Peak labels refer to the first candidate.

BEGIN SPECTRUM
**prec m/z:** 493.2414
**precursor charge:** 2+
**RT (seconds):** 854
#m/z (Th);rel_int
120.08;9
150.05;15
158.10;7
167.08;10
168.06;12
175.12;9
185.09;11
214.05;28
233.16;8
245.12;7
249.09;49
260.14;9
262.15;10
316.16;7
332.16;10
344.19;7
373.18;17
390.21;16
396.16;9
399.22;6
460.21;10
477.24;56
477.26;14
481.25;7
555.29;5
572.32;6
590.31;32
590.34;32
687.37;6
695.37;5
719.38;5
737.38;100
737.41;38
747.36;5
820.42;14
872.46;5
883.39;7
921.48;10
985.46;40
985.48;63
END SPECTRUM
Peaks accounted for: {"y7": 737.38, "y5": 477.24, "b2": 249.09, "y6": 590.31, "y4-17": 373.18, "y4": 390.21, "y8-64": 820.42, "b2-64": 185.09, "y2": 262.15, "y5-17": 460.21, "b3": 396.16, "immonium F": 120.08, "y1": 175.12, "y2-17": 245.12, "y3-17": 316.16, "b8-64": 747.36, "y7-18": 719.38}
Candidate: TM(ox)FISGASR - 99%
Modifications: oxidation on M2
Molecular formula: C41H68N12O14S
Calculated mass: 984.4699 Da
Precursor mass error: -1.6 ppm
Intensity explained: 51%
Backbone bonds with an ion: 6 of 8
Order taken from the database: T1-M2, G6-A7

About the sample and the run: Protease for the digest: trypsin. Instrument | TripleTOF 5600.